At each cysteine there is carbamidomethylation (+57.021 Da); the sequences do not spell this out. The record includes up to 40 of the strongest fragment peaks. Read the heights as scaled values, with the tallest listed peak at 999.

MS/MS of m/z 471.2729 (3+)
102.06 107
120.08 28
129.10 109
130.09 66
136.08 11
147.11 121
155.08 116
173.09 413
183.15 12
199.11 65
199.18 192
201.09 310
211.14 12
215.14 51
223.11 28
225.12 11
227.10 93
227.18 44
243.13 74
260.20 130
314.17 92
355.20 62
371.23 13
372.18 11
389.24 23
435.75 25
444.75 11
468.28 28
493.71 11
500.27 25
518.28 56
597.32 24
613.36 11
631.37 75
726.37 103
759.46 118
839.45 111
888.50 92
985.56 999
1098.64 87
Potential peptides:
1. AELLPEKIEEIK 99%
Chemical formula: C64H110N14O21
Monoisotopic mass: 1410.7970 Da
Mass error: -0.1 ppm
Bonds covered: 10 of 11
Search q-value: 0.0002
Species: Verticillium dahliae
Precursor neutral mass: 1410.797 Da
Specificity: one end was not made by the enzyme
Ions assigned: y1 = 147.11, y2 = 260.20, y3 = 389.24, y4 = 518.28, y5 = 631.37, y6 = 759.46, y7 = 888.50, y7^2 = 444.75, y8 = 985.56, y9 = 1098.64, b2 = 201.09, b3 = 314.17, y1-18 = 129.10, y1-17 = 130.09, y3-18 = 371.23, y4-18 = 500.27, y5-18 = 613.36, y7-18^2 = 435.75, a2 = 173.09, internal-LP-28 = 183.15, internal-PE-28 = 199.11, internal-LL-28 = 199.18, internal-LP = 211.14, internal-EL-28 = 215.14, internal-EL-18 = 225.12, internal-PE = 227.10, internal-LL = 227.18, internal-EL = 243.13, internal-PEK = 355.20, internal-IEE = 372.18, internal-LPEK = 468.28, internal-PEKIE = 597.32, internal-PEKIEE = 726.37, imm(E) = 102.06

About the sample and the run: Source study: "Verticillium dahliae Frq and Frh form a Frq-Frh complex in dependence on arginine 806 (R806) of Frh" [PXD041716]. Sample origin: Verticillium dahliae JR2. Sample conditions: strain: JR2; material: mycelium; medium: simulated xylem medium; time: 2 days; extract: GFP pull-down eluate. Proteins were cut into peptides with trypsin. Spectrometer: Q Exactive HF. These are deconvoluted peaks, so an ion of higher charge, the precursor included, can appear at its 1+ m/z.